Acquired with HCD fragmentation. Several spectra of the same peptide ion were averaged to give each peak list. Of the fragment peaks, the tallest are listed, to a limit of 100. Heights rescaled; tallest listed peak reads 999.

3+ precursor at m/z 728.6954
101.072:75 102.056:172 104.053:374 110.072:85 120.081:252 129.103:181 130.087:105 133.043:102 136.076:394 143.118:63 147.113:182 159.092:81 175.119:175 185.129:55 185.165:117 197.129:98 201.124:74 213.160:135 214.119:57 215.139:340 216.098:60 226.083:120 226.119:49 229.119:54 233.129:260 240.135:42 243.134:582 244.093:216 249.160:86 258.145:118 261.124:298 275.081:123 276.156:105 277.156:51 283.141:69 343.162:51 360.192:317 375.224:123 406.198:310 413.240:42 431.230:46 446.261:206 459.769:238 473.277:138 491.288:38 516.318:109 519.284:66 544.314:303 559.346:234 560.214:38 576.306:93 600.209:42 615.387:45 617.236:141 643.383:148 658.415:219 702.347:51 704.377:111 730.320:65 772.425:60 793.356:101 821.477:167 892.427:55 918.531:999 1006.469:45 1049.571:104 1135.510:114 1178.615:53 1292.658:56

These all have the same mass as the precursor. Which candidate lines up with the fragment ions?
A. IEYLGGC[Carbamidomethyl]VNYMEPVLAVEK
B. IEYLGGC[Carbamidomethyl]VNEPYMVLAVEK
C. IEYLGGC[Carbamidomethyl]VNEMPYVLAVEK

C, peptide IEYLGGC[Carbamidomethyl]VNEMPYVLAVEK.

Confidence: 99%
Assignments:
y1 +K: 147.113
y2 +E: 276.156
y3 +V: 375.224
y4 +A: 446.261
y5 +L: 559.346
y6 +V: 658.415
y7 +Y: 821.477
y8 +P: 918.531
y8++: 459.769
y9 +M: 1049.571
y10 +E: 1178.615
y11 +N: 1292.658
b2 +IE: 243.134
b3 +Y: 406.198
b4 +L: 519.284
b5 +G: 576.306
b7 +GC[Carbamidomethyl]: 793.356
b8 +V: 892.427
b9 +N: 1006.469
b10 +E: 1135.510
y1-H2O: 129.103
y1-NH3: 130.087
y2-H2O: 258.145
a2: 215.139
a4: 491.288
LA internal: 185.129
VL-CO internal: 185.165
VE-CO internal: 201.124
VL internal: 213.160
VN internal: 214.119
NE-CO internal: 216.098
NE-H2O internal: 226.083
VE internal: 229.119
PY-CO internal: 233.129
NE internal: 244.093
YL-CO internal: 249.160
PY internal: 261.124
GGC[Carbamidomethyl] internal: 275.081
YL internal: 277.156
VNE internal: 343.162
PYV internal: 360.192
LAVE internal: 413.240
PYVL internal: 473.277
PYVLA internal: 544.314
PYVLAV internal: 643.383
imm(E): 102.056
imm(M): 104.053
imm(C(cam)): 133.043
imm(Y): 136.076